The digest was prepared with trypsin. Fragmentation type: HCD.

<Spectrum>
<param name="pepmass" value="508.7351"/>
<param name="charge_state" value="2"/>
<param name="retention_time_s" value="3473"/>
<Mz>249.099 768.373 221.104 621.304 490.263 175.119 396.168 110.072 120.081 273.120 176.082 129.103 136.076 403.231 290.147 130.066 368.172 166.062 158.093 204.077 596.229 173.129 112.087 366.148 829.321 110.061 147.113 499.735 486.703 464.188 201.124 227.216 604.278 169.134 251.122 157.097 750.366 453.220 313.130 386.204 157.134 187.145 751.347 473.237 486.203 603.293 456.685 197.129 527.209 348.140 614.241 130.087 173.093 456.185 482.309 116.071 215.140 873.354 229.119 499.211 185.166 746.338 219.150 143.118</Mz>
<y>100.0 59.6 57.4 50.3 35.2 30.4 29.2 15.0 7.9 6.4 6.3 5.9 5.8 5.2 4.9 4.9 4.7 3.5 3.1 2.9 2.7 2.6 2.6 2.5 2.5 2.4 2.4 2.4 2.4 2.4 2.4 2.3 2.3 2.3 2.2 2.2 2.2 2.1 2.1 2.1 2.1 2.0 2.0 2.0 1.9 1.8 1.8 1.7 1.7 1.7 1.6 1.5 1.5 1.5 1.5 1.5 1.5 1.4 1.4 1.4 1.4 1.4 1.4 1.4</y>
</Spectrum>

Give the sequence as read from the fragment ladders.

The 2+ precursor at m/z 508.7351 corresponds to a neutral mass of 1015.456 Da.

y-ion ladder, read starting at the C-terminus, from H2O plus a proton (19.018):
y1 175.119: +156.101 = R
y2 290.147: +115.028 = D
y3 403.231: +113.084 = L/I
y4 490.263: +87.032 = S
y5 621.304: +131.041 = M
y6 768.373: +147.069 = F
Last y -> MH+ (whole peptide): 248.09 = a gap that fits M(+15.99) + T (order open)

b series (read from the N-terminus; start 1.007, a proton):
b2 249.099: +248.092 = a gap that fits M(+15.99) + T (order open)
b3 396.168: +147.069 = F
b4 527.209: +131.041 = M
b5 614.241: +87.032 = S
The whole peptide (MH+ - H2O) lies 384.21 above the last b ion, matching an unread stretch

Partial sequence: <gap 248.092>FMSLDR. Leu and Ile weigh the same, so both are written L.

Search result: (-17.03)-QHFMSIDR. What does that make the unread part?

The gap of 248.092 is (-17.03)-QH, calculated 248.091.
The peptide's calculated mass is 1015.455 Da.

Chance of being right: 99%
Assigned peaks: 110.072 = H immonium, 112.087 = R-NH3 immonium, 120.081 = F immonium, 158.093 = y1-NH3, 173.129 = int(SI-CO), 175.119 = y1, 201.124 = int(SI), 221.104 = a2, 229.119 = int(ID), 249.099 = b2, 273.120 = y2-NH3, 290.147 = y2, 348.140 = int(FMS-H2O), 366.148 = int(FMS), 368.172 = a3, 386.204 = y3-NH3, 396.168 = b3, 403.231 = y3, 453.220 = y7^2+, 473.237 = y4-NH3, 490.263 = y4, 499.211 = a4, 499.735 = precursor-H2O^2+, 527.209 = b4, 596.229 = b5-H2O, 603.293 = y5-H2O, 604.278 = y5-NH3, 614.241 = b5, 621.304 = y5, 750.366 = y6-H2O, 751.347 = y6-NH3, 768.373 = y6